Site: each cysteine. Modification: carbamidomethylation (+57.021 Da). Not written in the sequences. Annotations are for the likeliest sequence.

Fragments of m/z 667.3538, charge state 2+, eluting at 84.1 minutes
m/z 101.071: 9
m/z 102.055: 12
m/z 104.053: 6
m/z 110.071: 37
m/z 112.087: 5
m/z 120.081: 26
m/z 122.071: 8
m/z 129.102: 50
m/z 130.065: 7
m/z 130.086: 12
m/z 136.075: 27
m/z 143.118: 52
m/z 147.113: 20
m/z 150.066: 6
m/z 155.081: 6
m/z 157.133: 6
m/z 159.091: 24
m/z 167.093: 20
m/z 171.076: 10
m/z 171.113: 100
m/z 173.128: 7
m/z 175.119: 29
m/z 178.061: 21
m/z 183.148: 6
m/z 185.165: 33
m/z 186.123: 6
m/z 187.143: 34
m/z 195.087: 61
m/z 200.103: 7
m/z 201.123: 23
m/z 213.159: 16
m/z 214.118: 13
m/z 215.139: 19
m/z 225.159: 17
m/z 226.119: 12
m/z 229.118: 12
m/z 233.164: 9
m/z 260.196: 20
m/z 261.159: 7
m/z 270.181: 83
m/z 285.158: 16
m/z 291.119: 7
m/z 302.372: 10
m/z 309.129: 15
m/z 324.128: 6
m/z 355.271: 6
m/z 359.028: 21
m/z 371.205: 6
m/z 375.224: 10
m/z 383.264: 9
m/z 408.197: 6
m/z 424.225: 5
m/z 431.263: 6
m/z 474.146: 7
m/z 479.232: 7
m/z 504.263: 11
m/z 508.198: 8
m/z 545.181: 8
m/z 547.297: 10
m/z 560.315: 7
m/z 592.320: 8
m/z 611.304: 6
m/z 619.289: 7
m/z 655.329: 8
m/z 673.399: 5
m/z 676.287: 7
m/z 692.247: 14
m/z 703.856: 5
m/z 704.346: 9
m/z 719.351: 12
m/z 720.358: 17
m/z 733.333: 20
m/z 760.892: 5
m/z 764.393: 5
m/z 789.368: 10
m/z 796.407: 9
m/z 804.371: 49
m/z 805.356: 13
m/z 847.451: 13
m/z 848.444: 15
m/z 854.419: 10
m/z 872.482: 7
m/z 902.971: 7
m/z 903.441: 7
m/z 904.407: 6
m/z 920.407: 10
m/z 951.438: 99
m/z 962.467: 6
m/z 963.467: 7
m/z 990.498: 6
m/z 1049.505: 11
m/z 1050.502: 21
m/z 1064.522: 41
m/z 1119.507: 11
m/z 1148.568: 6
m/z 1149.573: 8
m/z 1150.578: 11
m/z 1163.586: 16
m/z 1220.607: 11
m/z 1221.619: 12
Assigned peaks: 147.113 y1 +K | 260.196 y2 +I | 375.224 y3 +D | 504.263 y4 +E | 619.289 y5 +D | 733.333 y6 +N | 804.371 y7 +A | 951.438 y8 +F | 1064.522 y9 +I | 1163.586 y10 +V | 171.113 b2 +AV | 270.181 b3 +V | 383.264 b4 +I | 129.102 y1-H2O | 130.086 y1-NH3 | 143.118 a2 | 355.271 a4 | 431.263 internal-VIFA | 474.146 internal-NDED | 102.055 imm(E) | 120.081 imm(F)
Rank 1: AVVIFANDEDIK
Certainty: near certain, 99%
Mods: none
Formula: C60H96N14O20
Monoisotopic mass: 1332.6925 Da
Matched intensity: 41%
Backbone bonds with an ion: 10 of 11
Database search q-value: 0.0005
Likely interfering peptide: GHNVALWAVSDKGDVLCR (3+, m/z 666.34): 175.119 y1 | 195.087 b2 | 309.129 b3 | 408.197 b4 | 479.232 b5 | 547.297 y4 | 592.320 b6 | 719.351 y6 | 847.451 y7 | 962.467 y8 | 1049.505 y9 | 1148.568 y10

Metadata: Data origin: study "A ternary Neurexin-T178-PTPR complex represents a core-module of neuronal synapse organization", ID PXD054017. Species in the dataset: Mus musculus and Rattus norvegicus. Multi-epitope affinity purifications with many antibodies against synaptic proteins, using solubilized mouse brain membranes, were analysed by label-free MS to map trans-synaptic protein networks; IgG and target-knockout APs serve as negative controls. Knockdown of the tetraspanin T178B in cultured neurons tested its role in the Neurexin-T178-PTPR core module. Sample conditions: material: brain membrane fraction; treatment: none (input membranes); method: Q Exactive HF-X, HCD top25. enzyme=trypsin. The experiment used HCD for fragmentation.